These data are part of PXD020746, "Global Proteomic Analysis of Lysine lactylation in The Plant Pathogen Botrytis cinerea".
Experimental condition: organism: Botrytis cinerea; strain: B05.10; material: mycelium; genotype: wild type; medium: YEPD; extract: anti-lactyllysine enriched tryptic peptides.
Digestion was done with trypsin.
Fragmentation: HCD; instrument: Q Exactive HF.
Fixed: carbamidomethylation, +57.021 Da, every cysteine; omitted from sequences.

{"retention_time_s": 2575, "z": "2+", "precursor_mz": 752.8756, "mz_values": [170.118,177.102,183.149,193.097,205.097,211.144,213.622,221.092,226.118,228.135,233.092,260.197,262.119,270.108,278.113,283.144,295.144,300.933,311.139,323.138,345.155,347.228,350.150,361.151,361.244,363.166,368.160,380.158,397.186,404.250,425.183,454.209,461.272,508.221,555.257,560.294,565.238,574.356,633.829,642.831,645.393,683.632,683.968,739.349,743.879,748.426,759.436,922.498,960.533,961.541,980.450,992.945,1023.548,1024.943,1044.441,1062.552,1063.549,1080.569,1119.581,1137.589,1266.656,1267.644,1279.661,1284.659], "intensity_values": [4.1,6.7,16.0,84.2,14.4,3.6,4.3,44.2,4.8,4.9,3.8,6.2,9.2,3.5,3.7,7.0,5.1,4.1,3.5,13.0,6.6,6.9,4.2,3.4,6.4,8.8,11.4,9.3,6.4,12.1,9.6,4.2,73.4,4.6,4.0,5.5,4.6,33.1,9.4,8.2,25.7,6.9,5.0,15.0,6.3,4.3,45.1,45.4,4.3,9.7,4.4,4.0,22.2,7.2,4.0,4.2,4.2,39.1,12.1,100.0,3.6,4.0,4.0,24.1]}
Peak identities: y2 +IK 260.197, y3 +S 347.228, y4 +G 404.250, y5 +G 461.272, y6 +I 574.356, y7 +A 645.393, y8 +N 759.436, y9 +Y 922.498, y10 +T 1023.548, y11 +G 1080.569, y12 +G 1137.589, y13 +F 1284.659, y13^2+ 642.831, b2 +GY 221.092, b3 +F 368.160, b4 +G 425.183, y11-H2O 1062.552, y11-NH3 1063.549, y12-H2O 1119.581, y12-H2O^2+ 560.294, y13-H2O 1266.656, y13-H2O^2+ 633.829, b3-H2O 350.150, b6-H2O 565.238, a2 193.097, a4 397.186, int(FG-CO) 177.102, int(FG) 205.097, int(IGG) 228.135, int(FGG) 262.119, int(YN) 278.113, int(YF-CO) 283.144, int(YF) 311.139, int(FGGT) 363.166
First choice: GYFGGTYNAIGGSIK [secure, 99%]
PTMs: none; Matched intensity: 80%